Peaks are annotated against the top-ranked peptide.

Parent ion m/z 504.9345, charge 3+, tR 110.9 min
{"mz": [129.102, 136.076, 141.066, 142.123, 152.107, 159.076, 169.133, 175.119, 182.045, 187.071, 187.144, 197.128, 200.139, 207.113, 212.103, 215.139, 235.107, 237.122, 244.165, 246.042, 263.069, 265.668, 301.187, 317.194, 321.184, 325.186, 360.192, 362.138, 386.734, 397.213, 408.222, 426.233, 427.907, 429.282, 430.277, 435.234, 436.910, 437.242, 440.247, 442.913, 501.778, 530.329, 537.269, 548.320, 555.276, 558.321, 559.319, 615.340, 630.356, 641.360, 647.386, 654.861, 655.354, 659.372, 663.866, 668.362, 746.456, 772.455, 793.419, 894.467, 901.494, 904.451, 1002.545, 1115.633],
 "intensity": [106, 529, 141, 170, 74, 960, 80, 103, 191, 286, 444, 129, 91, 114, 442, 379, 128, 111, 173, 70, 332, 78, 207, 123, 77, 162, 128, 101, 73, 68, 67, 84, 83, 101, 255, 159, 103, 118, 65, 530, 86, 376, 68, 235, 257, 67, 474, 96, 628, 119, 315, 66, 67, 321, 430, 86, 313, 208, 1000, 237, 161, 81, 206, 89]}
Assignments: y2 at 244.165, y3 at 429.282, y4 at 530.329, y4++ at 265.668, y5 at 659.372, y6 at 772.455, y6++ at 386.734, y7 at 901.494, y8 at 1002.545, y8++ at 501.778, y9 at 1115.633, y9++ at 558.321, y10++ at 615.340, y11++ at 663.866, y11+++ at 442.913, b2 at 187.071, y1-H2O at 129.102, y5-H2O at 641.360, y5-H2O++ at 321.184, y11-H2O++ at 654.861, y11-NH3++ at 655.354, a2 at 159.076, internal-PNL at 325.186, internal-PNLT at 426.233, internal-PNLTE at 555.276, internal-PNLTEL at 668.362
Leading candidate: DAPNLTELETK[+57.0215]PK 0.65 or DAPNLTELETKPK[+57.0215] 0.05
These differ only in where the modification sits.

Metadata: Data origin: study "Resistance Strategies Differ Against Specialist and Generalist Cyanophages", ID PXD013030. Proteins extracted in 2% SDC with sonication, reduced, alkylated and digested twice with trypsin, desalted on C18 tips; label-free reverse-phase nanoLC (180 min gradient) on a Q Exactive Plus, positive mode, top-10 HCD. The sample: organism: Synechococcus; treatment: uninfected. The digesting enzyme was trypsin. For these spectra the fragmentation method was HCD.